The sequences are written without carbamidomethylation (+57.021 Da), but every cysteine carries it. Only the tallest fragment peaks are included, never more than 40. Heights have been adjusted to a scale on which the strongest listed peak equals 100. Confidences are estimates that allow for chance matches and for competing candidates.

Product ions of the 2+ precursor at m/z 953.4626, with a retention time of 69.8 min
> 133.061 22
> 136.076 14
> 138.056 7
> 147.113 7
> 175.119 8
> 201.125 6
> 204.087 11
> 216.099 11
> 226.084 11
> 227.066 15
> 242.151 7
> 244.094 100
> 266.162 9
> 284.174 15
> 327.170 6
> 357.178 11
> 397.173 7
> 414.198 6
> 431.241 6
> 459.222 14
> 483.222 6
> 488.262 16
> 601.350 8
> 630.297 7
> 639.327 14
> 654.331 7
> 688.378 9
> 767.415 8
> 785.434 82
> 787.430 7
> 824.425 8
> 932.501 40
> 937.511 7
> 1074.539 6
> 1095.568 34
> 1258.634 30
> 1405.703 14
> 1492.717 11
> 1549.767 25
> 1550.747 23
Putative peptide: DQIGSFYYFPSLGFHK [99%]
Modifications: none
Chemical formula: C93H124N20O24
Calculated monoisotopic mass: 1904.9097 Da
Precursor error: +0.5 ppm
Bond coverage: 14 of 15
Measured neutral mass: 1904.911 Da
Residues whose order the peaks leave open: D1-Q2
Marked peaks:
immonium Y: 136.076
y1: 147.113
int SL: 201.125
a2: 216.099
b2-H2O: 226.084
b2-NH3: 227.066
int QI: 242.151
b2: 244.094
y2-H2O: 266.162
y2: 284.174
b3: 357.178
b4-NH3: 397.173
b4: 414.198
y3: 431.241
b5-H2O: 483.222
y4: 488.262
y5: 601.350
b6-H2O: 630.297
int PSLGFH: 639.327
y6: 688.378
y7-H2O: 767.415
y7: 785.434
y8: 932.501
y9: 1095.568
y10: 1258.634
y11: 1405.703
y12: 1492.717
y13: 1549.767

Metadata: Sample conditions: organism: Arabidopsis thaliana; strain: Columbia; material: submerged culture medium; genotype: wild type; medium: B5 liquid medium with 1% sucrose; extract: Lys-C/trypsin digest. Proteins were cut into peptides with trypsin. The spectra come from Q Exactive, and fragmentation was by HCD.